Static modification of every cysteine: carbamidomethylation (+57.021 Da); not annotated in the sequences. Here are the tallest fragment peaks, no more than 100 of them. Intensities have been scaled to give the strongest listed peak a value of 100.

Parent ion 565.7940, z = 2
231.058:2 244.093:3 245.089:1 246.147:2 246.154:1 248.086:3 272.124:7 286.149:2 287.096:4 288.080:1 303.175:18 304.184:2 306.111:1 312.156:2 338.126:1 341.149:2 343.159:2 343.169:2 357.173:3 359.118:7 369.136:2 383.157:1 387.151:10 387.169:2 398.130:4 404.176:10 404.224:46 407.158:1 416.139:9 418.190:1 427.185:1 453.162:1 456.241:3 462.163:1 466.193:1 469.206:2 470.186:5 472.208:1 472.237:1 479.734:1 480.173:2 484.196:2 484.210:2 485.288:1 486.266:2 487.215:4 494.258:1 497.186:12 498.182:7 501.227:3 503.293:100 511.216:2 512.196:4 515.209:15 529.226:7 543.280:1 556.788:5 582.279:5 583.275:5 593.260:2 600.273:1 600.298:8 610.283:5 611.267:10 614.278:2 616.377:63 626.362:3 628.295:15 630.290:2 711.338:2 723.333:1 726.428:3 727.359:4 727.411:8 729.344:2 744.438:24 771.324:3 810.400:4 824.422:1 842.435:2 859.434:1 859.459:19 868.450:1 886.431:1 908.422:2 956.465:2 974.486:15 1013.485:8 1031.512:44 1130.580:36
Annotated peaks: 231.058 int DD, 244.093 int DQ, 246.154 y2, 272.124 b3, 286.149 y3-NH3, 288.080 int GDD, 303.175 y3, 359.118 int DDQ, 369.136 b4-H2O, 387.151 b4, 404.224 y4, 416.139 int GDDQ, 456.241 int DQIV, 485.288 y5-H2O, 486.266 y5-NH3, 487.215 a5, 498.182 b5-NH3, 503.293 y5, 515.209 b5, 556.788 precursor-H2O 2+, 600.298 a6, 610.283 b6-H2O, 611.267 b6-NH3, 616.377 y6, 628.295 b6, 726.428 y7-H2O, 727.359 b7, 727.411 y7-NH3, 744.438 y7, 810.400 b8-H2O, 842.435 y8-NH3, 859.459 y8, 956.465 b10, 974.486 y9, 1031.512 y10, 1130.580 precursor
Candidate peptides:
1. VGDDQIVTGAR (0.99)
Chemical formula: C46H79N15O18; Calculated monoisotopic mass: 1129.5728 Da; Mass error: +0.6 ppm; Explained intensity: 79%; Protein match: TsaA-like domain-containing protein (CCNA_00119, A0A0H3C592); Protein positions: 60-70; Taxon: Caulobacter vibrioides; Observed mass: 1129.573 Da; Order taken from the database: none

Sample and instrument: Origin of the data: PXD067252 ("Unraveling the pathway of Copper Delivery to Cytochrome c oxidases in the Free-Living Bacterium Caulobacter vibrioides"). This sample is of Caulobacter vibrioides NA1000 origin. The sample: strain: NA1000; material: whole cells. Peptides were produced with trypsin as the protease. The mass spectrometer was timsTOF Pro.